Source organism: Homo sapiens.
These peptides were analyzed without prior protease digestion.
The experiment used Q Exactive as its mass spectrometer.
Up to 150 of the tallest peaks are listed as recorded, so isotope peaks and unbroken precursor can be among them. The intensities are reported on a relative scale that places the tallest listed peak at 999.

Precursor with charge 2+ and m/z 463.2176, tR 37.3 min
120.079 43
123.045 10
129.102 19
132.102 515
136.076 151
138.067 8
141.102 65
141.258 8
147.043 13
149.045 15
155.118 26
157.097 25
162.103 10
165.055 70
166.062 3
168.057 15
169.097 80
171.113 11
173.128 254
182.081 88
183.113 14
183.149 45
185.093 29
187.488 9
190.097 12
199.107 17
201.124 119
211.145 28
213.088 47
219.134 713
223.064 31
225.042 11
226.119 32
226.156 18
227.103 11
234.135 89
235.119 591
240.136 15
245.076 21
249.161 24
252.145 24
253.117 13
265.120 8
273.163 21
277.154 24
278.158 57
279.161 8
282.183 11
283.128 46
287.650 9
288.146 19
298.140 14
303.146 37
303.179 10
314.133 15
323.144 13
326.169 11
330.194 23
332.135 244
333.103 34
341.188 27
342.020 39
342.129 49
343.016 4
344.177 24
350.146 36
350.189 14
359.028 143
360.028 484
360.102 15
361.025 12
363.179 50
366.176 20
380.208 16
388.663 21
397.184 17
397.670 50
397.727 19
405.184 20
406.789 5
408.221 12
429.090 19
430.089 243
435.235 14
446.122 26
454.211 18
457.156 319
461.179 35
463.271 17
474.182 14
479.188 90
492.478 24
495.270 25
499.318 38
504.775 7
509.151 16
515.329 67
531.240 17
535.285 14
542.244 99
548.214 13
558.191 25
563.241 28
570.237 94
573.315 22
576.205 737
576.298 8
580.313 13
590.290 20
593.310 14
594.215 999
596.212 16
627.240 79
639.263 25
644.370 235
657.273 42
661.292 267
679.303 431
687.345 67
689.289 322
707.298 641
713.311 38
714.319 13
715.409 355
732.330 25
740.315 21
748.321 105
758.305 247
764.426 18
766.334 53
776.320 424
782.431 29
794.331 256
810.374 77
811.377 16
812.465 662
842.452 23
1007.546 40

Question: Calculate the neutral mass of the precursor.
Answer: The neutral mass is 924.421 Da, from (m/z − 1.00728) × 2.

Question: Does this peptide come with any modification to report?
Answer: Nope.

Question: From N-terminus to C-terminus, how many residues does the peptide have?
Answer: 8 residues long.

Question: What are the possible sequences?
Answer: HPDEDISL, 99%

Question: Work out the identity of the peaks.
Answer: y1 132.102; internal-PD-CO 185.093; y2-H2O 201.124; internal-PD 213.088; y2 219.134; b2 235.119; internal-DE 245.076; b3-H2O 332.135; internal-PDE 342.129; b3 350.146; internal-DED 360.102; b7-H2O++ 388.663; b7++ 397.670; parent-H2O++ 454.211; internal-PDED 457.156; b4-H2O 461.179; b4 479.188; internal-PDEDI 570.237; b5-H2O 576.205; b5 594.215; internal-PDEDIS 657.273; a6 679.303; b6-H2O 689.289; b6 707.298; a7 766.334; b7-H2O 776.320; b7 794.331

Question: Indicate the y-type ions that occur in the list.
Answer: y1 and y2.

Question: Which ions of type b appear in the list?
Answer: b2, b3, b4, b5, b6 and b7.